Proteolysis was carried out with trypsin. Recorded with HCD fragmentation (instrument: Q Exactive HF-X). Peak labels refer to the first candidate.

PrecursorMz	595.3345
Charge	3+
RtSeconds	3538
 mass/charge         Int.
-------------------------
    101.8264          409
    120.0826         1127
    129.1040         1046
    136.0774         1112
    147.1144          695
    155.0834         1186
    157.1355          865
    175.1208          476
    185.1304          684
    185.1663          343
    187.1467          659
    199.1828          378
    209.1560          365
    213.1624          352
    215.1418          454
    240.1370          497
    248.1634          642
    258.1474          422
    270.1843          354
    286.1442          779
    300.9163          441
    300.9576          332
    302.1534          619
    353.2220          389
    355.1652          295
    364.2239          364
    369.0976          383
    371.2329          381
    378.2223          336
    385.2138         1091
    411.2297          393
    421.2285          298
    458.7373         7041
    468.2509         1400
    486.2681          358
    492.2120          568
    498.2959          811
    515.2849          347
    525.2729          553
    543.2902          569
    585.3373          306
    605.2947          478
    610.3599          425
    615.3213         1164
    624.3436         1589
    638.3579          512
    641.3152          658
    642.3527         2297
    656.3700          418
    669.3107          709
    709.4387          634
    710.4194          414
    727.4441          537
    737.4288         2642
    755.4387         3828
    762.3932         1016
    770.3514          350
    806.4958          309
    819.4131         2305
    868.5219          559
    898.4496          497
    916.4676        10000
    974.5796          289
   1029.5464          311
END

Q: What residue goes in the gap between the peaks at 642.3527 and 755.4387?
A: Difference 113.0860, in line with leucine or isoleucine (L/I) (residue mass 113.0841).

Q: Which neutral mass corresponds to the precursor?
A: Mass (neutral) 1782.982 Da, computed as (m/z − 1.00728) × 3.

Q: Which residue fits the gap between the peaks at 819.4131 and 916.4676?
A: Gap 97.0545: proline (P), residue mass 97.0528.

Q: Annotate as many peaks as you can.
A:
y1	147.11
y2	248.16
y3	411.23
y4	468.25
y5	615.32
y6	762.39
y7	819.41
y8	916.47
y8^2	458.74
y9	1029.55
y9^2	515.28
b2	258.15
b6	642.35
b7	755.44
b7^2	378.22
b8	868.52
b11^2	585.34
y1-18	129.10
y8-18	898.45
b2-18	240.14
b3-18	355.17
b5-18	525.27
b6-18	624.34
b7-18	737.43
a7	727.44
int PG	155.08
int IV-28	185.17
int IV	213.16
int GIV	270.18
int DGI	286.14
int PGF	302.15
int DGIV	385.21
int PGFFGY	669.31
F immonium	120.08
Y immonium	136.08

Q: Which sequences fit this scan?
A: EKDGIVIIPGFFGYTK
Reliability: high, 99%

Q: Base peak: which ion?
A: The signal at m/z 916.4676 is annotated y8: the last 8 residues (PGFFGYTK), charge 1+.

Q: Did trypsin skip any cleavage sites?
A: 1, located after K2.

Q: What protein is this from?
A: Aspartokinase (RAK27_01810, A0AAW9JV98, Carnobacterium maltaromaticum), residues 172 to 187.